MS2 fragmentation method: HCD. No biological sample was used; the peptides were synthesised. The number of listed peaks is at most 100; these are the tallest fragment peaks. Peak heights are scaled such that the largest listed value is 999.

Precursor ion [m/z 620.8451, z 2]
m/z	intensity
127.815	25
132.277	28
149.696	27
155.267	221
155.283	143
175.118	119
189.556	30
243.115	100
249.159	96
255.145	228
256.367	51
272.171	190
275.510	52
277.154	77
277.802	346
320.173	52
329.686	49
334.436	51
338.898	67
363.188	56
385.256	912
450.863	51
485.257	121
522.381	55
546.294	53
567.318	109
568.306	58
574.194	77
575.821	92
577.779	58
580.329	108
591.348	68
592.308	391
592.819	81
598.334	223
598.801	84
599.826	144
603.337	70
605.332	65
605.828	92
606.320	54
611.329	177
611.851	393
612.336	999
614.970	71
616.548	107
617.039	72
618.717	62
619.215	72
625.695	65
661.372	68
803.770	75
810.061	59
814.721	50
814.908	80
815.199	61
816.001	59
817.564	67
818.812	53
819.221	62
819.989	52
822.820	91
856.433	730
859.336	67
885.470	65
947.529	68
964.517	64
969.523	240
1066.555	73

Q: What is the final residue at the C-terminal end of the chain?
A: Arginine, symbol R.

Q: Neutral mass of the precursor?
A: 1239.676 Da [(m/z − 1.00728) × 2].

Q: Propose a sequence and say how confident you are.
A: IYFRFELPR, highly likely, 90%

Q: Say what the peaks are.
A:
- y1, 175.118
- a2, 249.159
- y2-NH3, 255.145
- y2, 272.171
- b2, 277.154
- y3, 385.256
- b7^2+, 485.257
- b4, 580.329
- p-H2O^2+, 611.851
- p-NH3^2+, 612.336
- y5, 661.372
- b6, 856.433
- y7, 964.517
- b7, 969.523
- b8, 1066.555

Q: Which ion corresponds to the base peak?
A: The ion observed at m/z 612.336 is p-NH3^2+. It represents the whole peptide after loss of ammonia.

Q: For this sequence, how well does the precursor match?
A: The computed m/z is 620.8455; the error is therefore -0.6 ppm.

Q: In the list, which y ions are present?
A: y1, y2, y3, y5 and y7.